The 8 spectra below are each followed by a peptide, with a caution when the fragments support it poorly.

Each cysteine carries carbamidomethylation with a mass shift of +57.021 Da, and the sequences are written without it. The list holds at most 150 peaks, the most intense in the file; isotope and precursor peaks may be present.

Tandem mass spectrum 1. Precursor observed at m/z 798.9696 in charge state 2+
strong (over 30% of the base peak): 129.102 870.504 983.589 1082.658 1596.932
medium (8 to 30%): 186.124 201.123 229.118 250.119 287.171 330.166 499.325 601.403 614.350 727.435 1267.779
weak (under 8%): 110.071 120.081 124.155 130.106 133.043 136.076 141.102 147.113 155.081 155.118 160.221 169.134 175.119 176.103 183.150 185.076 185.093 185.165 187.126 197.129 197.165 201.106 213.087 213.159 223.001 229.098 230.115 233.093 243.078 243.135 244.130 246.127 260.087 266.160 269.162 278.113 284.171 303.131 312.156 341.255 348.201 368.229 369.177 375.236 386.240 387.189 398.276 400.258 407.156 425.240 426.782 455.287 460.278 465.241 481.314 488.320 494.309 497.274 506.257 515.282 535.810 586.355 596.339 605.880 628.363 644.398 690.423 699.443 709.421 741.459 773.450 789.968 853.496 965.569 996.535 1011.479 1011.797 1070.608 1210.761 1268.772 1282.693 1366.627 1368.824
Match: DITGKVLPGDIISIR (prob. 0.99)
Molecular formula: C71H125N19O22 | Calculated mass: 1595.9247 Da | Explained intensity: 79% | Backbone bonds with an ion: 12 of 14 | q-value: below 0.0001 | Organism: Nitrososphaera viennensis
Assigned peaks:
155.081 internal-PG
175.119 y1
185.165 internal-VL-CO
186.124 internal-GK
187.126 internal-GK 13C
201.123 a2
213.159 internal-VL
229.118 b2
269.162 internal-TGK-H2O
287.171 internal-TGK
312.156 b3-H2O
330.166 b3
341.255 internal-KVL
369.177 b4-H2O
375.236 y3
386.240 internal-TGKV
387.189 b4
398.276 internal-GKVL
400.258 internal-ITGK
488.320 y4
497.274 b5-H2O
515.282 b5
586.355 a6
596.339 b6-H2O
601.403 y5
605.880 y11 2+
614.350 b6
699.443 a7
709.421 b7-H2O
727.435 b7
741.459 y14 2+
773.450 y7
789.968 p-H2O 2+
870.504 y8
965.569 y9-H2O
983.589 y9
996.535 b10
1082.658 y10
1210.761 y11
1267.779 y12
1268.772 y12 13C
1368.824 y13
1596.932 p

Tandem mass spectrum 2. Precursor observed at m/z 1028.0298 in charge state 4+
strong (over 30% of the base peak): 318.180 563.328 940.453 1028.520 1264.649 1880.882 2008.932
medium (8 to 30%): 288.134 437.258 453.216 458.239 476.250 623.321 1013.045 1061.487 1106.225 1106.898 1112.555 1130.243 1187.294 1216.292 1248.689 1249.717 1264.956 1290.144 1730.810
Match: FAVFSAVASLVRPGEEIITIEPAWPAYRECADFIGAR (prob. 0.60)
Assigned peaks:
318.180 b3
453.216 y11 3+
563.328 y5
623.321 b6
940.453 y16 2+
1106.225 y29 3+
1248.689 b12
1264.649 y34 3+
2008.932 y17

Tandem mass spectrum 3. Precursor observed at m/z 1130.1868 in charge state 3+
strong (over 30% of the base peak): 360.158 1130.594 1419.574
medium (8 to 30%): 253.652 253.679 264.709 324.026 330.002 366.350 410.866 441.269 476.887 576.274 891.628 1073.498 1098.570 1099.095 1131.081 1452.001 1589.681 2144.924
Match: LVLDMLDGSNSVGDVHFAVSEMYGEFSAEGGR (prob. 0.60)
Assigned peaks:
360.158 internal-LDM
441.269 b4
576.274 y6
1419.574 y13
1589.681 y15
2144.924 y20

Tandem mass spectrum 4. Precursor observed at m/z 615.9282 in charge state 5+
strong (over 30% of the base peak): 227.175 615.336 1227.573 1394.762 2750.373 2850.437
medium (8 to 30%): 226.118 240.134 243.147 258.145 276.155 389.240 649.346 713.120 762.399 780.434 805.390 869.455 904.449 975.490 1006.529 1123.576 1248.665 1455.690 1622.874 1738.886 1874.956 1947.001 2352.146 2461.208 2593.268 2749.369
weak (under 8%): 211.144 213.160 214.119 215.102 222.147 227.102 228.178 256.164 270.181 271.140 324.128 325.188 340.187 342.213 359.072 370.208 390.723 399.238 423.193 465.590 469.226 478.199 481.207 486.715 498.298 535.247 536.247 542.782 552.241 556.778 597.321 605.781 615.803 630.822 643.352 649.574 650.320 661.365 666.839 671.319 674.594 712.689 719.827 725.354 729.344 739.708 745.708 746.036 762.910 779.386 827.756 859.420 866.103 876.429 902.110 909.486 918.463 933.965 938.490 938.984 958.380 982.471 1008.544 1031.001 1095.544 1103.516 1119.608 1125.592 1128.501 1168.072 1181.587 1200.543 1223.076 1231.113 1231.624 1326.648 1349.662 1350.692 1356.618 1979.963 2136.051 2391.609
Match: IIVGVNKYQDAHDVEPALNRIDPEIEK (prob. 0.90)
Molecular formula: C136H219N37O44 | Calculated mass: 3074.6037 Da | Explained intensity: 36% | Backbone bonds with an ion: 10 of 26 | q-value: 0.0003 | Organism: Nitrososphaera viennensis
Assigned peaks:
227.175 b2
228.178 b2 13C
256.164 internal-VGV
258.145 y2-H2O
270.181 internal-IVG
271.140 internal-GVN
276.155 y2
324.128 internal-DAH
340.187 internal-PEI
342.213 internal-VNK
370.208 internal-VGVN
389.240 y3
465.590 y12 3+
469.226 internal-PEIE
481.207 internal-HDVE
535.247 internal-KYQD
597.321 y5-H2O
762.399 y13 2+
869.455 y15 2+
1168.072 y20-NH3 2+
1394.762 y12
1622.874 y14
1874.956 y16
2352.146 y20
2750.373 y24

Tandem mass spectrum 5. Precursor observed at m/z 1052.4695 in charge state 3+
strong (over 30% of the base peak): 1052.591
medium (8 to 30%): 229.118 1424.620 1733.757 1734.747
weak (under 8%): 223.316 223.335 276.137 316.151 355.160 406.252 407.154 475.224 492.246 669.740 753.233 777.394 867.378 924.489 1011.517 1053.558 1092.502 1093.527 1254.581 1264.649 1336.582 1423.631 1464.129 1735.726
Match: DLSGFQFANDVDIYFSEDGEEAWNKMK (prob. 0.90)
Molecular formula: C141H199N33O48S | Calculated mass: 3154.3866 Da | Explained intensity: 32% | Backbone bonds with an ion: 8 of 26 | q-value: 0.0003 | Organism: Nitrososphaera viennensis
Assigned peaks:
229.118 b2
276.137 internal-FQ
316.151 b3
355.160 b4-H2O
406.252 y3
777.394 y6
867.378 y14 2+
1092.502 y9
1336.582 y11
1423.631 y12
1464.129 y25 2+
1733.757 y14
1734.747 y14 13C

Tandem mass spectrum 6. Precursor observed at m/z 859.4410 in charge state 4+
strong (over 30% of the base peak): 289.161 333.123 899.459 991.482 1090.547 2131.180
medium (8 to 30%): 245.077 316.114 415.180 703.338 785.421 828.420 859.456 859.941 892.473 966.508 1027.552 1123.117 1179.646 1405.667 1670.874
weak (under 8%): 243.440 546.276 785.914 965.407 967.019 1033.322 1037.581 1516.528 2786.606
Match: NISRDELYVADEVFLTGTAAEIKPVGEIDNR (prob. 0.90)
Molecular formula: C150H240N40O52 | Calculated mass: 3433.7365 Da | Explained intensity: 59% | Backbone bonds with an ion: 11 of 30 | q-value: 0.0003 | Organism: Nitrososphaera viennensis
Assigned peaks:
245.077 internal-DE
289.161 y2
316.114 internal-ADE
415.180 internal-VADE
703.338 y6
785.421 y15 2+
828.420 b7
892.473 y17 2+
899.459 y8
991.482 b8
1027.552 y9
1090.547 b9
1405.667 b12
1670.874 y16

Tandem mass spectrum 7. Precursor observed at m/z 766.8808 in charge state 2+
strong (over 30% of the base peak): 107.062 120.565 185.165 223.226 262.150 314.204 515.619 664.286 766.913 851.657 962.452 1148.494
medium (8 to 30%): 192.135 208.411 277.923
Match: VLTAGEGGAIATDDSR (prob. 0.90)
Molecular formula: C62H105N19O26 | Calculated mass: 1531.7478 Da | Explained intensity: 43% | Backbone bonds with an ion: 4 of 15 | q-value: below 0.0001 | Organism: Nitrososphaera viennensis
Assigned peaks:
185.165 a2
262.150 y2
314.204 b3
664.286 y6
962.452 y10

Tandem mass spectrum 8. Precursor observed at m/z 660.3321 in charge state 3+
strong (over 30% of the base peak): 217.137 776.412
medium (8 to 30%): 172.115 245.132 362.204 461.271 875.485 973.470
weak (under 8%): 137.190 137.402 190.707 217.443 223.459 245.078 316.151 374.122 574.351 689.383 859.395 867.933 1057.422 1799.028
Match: MLEDELKNMVSDIVSQK (prob. 0.99)
Molecular formula: C83H143N21O30S2 | Calculated mass: 1977.9751 Da | Explained intensity: 85% | Backbone bonds with an ion: 8 of 16 | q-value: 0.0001 | Organism: Nitrososphaera viennensis
Assigned peaks:
217.137 a2
245.078 internal-ED
245.132 b2
316.151 internal-SDI
362.204 y3
374.122 internal-EDE
461.271 y4
574.351 y5
689.383 y6
776.412 y7
867.933 y15 2+
875.485 y8
973.470 b8

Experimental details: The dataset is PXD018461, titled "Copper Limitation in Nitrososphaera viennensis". Source organism: Nitrososphaera viennensis EN76. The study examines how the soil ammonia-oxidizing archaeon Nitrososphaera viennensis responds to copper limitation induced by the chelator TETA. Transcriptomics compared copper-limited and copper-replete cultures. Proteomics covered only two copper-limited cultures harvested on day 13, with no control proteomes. Proteins were digested with trypsin. Mass spectrometer used: Q Exactive Plus. The software merged each recognised isotope cluster into one peak at charge 1.